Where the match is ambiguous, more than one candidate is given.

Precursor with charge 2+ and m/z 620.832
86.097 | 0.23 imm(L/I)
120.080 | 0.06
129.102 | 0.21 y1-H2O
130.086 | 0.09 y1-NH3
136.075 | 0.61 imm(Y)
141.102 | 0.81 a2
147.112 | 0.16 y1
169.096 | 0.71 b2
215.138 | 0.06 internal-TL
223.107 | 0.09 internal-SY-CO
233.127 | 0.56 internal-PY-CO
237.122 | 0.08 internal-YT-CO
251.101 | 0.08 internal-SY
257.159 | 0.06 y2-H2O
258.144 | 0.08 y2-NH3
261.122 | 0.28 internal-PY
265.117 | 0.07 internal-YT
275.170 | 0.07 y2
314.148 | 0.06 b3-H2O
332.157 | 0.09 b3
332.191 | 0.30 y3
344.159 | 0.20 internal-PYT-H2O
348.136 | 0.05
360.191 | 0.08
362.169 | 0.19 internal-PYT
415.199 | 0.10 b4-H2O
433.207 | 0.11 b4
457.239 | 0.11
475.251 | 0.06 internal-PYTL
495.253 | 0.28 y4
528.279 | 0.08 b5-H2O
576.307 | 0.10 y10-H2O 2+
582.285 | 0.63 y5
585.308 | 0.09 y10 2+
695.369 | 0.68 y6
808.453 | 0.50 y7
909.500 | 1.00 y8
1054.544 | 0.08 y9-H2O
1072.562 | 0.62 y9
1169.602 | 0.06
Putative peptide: APYTLLSYGQK
Confidence: firm, 99%
PTMs: none
Matched intensity: 96%
Cleavages seen: 10 of 10
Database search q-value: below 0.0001
From protein: Probable transporter AQR1 (AQR1, P53943)
Position in protein: 89-99
Organism: Saccharomyces cerevisiae

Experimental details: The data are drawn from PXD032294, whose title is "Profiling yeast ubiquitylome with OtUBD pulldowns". Species of origin: Saccharomyces cerevisiae. Experimental condition: material: whole cell lysate, affinity pulldown eluate; medium: YPD; time: mid-exponential phase. For digestion, trypsin was used. The instrument used was Q Exactive.